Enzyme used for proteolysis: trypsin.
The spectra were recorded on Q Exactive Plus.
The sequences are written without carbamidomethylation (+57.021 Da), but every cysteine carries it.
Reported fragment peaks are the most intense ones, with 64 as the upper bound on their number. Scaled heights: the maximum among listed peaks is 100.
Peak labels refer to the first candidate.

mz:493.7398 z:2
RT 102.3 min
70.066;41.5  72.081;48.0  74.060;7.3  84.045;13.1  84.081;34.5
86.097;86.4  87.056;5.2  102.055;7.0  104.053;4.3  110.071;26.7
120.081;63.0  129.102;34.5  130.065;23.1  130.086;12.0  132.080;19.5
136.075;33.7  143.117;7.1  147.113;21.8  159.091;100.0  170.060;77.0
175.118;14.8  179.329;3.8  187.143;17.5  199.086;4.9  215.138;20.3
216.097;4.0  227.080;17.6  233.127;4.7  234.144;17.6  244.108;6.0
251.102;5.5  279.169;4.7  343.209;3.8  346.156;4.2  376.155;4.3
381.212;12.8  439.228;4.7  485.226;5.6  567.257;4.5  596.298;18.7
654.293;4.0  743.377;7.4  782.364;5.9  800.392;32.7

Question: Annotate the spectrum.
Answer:
| m/z | ion |
|---|---|
| 159.091 | imm(W) |
| 120.081 | imm(F) |
| 84.081 | imm(K-NH3) |
| 129.102 | y1-H2O+ |
| 800.392 | y7+ |
| 147.113 | y1+ |
| 596.298 | y5+ |
| 234.144 | y2+ |
| 381.212 | y3+ |
| 130.086 | y1-NH3+ |
| 743.377 | y6+ |
| 74.060 | imm(T) |
| 244.108 | b2+ |
| 485.226 | p-NH3++ |
| 87.056 | imm(N) |

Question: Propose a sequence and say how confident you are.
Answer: WGFTNFSK
Match confidence: almost certain, 99%
Lower-ranked matches: nothing close

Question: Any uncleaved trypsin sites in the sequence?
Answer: None.

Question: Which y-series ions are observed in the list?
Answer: y1, y2, y3, y5, y6 and y7.